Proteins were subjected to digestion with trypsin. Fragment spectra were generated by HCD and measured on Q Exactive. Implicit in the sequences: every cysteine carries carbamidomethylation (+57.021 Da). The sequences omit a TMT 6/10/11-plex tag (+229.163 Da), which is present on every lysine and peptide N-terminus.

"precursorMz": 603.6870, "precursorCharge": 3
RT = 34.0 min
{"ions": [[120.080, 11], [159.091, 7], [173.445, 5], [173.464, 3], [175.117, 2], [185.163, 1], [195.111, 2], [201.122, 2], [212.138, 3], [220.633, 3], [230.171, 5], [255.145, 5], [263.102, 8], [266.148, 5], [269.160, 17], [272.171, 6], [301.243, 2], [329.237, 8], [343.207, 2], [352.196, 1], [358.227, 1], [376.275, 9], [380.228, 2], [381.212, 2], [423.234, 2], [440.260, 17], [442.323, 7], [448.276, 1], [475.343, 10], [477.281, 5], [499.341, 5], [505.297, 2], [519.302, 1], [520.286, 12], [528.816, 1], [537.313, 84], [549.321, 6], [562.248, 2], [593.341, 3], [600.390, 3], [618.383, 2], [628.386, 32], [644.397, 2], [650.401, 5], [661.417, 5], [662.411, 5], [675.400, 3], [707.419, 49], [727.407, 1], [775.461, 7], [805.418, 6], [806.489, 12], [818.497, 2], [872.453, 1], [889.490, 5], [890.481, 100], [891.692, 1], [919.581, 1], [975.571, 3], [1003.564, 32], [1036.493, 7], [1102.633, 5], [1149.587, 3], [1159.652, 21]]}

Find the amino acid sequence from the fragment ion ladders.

The precursor ion (m/z 603.6870, charge 3+) has a neutral mass of 1808.039 Da.

Take water plus a proton (19.018) as the start and read the y series from the C-terminus:
y1 175.117: +156.099 = R
y2 272.171: +97.054 = P
y3 343.207: +71.036 = A
y4 440.260: +97.053 = P
y5 537.313: +97.053 = P
y6 650.401: +113.088 = L/I
y7 707.419: +57.018 = G
y8 806.489: +99.070 = V
y9 919.581: +113.092 = L/I
Whole peptide (MH+) minus the last y ion: 889.47 = a gap, not read here

b series, N-terminal residue first, counted from a proton (1.007):
b1 329.237: +328.230 = V with the terminal +229.16
b2 442.323: +113.086 = L/I
b3 499.341: +57.018 = G
b4 628.386: +129.045 = E
b5 775.461: +147.075 = F
b6 890.481: +115.020 = D
b7 1003.564: +113.083 = L/I
b8 1102.633: +99.069 = V
b9 1159.652: +57.019 = G

So the match is VLGEFDLVGIPPAPR, and its mass works out to 1808.040 Da. These steps cannot tell L from I.

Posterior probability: 0.99
Ions assigned: 175.117 = y1; 272.171 = y2; 343.207 = y3; 440.260 = y4; 220.633 = y4^2; 537.313 = y5; 269.160 = y5^2; 650.401 = y6; 707.419 = y7; 806.489 = y8; 919.581 = y9; 329.237 = b1; 442.323 = b2; 499.341 = b3; 628.386 = b4; 775.461 = b5; 890.481 = b6; 1003.564 = b7; 1102.633 = b8; 1159.652 = b9; 255.145 = y2-NH3; 423.234 = y4-NH3; 520.286 = y5-NH3; 301.243 = a1; 600.390 = a4; 975.571 = a7; 195.111 = PP internal; 263.102 = FD internal; 266.148 = PPA internal; 120.080 = immonium F; 230.171 = tag ion
Probably co-isolated: FATILNDPDLASFR (3+), giving 448.276 = b2; 549.321 = b3; 593.341 = y5; 662.411 = b4; 805.418 = y7